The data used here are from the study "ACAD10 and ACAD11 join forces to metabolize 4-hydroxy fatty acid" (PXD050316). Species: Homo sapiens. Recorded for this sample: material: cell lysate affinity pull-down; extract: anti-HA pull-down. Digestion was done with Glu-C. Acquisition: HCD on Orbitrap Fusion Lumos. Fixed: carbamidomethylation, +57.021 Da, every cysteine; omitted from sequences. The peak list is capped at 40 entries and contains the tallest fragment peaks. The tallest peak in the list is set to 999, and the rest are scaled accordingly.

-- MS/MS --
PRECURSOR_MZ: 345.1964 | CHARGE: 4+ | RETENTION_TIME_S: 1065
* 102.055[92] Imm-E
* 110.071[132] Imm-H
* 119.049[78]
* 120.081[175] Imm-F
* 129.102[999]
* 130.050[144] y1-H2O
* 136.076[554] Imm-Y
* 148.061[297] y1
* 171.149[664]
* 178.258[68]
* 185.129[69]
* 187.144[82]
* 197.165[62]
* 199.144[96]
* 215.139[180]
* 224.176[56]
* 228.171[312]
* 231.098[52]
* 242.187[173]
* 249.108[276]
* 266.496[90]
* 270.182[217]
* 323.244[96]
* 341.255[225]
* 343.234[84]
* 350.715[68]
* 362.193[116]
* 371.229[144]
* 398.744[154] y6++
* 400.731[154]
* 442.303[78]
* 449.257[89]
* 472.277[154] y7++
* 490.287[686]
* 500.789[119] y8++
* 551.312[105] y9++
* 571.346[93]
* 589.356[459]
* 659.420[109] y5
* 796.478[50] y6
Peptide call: YLTGFHKRKVE, probability 0.99
Modifications: none | Chemical formula: C64H100N18O16 | Precursor error: +0.0 ppm | From protein: Nucleolar protein 12 (NOL12, Q9UGY1) | Protein positions: 30-40 | Precursor neutral mass: 1376.756 Da | Order not shown by the fragments: Y1-L2, K7-V10